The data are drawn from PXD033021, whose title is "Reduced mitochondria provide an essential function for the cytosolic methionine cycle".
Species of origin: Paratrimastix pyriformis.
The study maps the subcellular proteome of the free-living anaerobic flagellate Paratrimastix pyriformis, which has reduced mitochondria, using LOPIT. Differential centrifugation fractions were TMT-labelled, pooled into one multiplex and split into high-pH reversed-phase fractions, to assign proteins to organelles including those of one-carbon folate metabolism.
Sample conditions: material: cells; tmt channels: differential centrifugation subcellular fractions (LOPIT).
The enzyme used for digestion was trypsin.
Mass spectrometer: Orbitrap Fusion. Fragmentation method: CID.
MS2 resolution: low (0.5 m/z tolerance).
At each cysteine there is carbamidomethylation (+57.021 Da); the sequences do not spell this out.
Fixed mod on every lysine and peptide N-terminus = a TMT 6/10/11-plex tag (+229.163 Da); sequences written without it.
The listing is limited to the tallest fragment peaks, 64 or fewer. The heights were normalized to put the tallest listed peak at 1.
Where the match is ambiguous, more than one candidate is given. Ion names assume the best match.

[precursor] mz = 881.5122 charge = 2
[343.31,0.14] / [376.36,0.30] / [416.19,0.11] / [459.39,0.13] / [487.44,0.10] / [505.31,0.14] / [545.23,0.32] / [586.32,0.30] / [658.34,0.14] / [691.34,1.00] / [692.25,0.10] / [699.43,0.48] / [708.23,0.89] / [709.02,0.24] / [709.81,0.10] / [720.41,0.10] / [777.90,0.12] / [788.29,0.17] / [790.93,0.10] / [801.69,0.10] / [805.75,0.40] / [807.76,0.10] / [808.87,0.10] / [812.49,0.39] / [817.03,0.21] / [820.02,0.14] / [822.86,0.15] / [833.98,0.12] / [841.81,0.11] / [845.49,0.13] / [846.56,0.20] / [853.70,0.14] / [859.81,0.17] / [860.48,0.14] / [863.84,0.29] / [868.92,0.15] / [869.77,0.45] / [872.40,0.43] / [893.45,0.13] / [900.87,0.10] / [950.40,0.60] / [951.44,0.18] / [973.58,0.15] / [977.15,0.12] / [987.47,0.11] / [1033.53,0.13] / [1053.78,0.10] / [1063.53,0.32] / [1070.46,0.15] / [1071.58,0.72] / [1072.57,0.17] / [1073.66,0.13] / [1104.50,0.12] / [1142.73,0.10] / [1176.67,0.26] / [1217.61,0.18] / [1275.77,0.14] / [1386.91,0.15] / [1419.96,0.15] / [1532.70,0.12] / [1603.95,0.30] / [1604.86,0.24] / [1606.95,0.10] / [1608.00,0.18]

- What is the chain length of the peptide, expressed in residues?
  The peptide is 12 residues long.

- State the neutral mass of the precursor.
  Neutral mass = 2 × (m/z − 1.00728) = 1761.010 Da.

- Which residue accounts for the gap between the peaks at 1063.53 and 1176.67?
  The peaks are 113.14 apart, matching leucine or isoleucine (L/I) with residue mass 113.08.

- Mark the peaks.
  376.36 -> y1, 505.31 -> y2, 691.34 -> y3, 893.45 -> y5, 950.40 -> y6, 1063.53 -> y7, 1176.67 -> y8, 1275.77 -> y9, 343.31 -> b1, 586.32 -> b4, 699.43 -> b5, 812.49 -> b6, 1071.58 -> b9, 459.39 -> a3, 872.40 -> parent-H2O²⁺, 692.25 -> y3 iso1, 951.44 -> y6 iso1, 1072.57 -> b9 iso1

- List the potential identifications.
  LGSVLLGSDWEK
Certainty: high, 99%

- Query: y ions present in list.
  y1, y2, y3, y5, y6, y7, y8 and y9.

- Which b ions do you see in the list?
  b1, b4, b5, b6 and b9.

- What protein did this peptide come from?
  Tyrosine-protein kinase ephrin type A/B receptor-like domain-containing protein (PAPYR_8490, A0ABQ8UAH5), residues 345 to 356.

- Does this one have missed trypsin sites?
  No.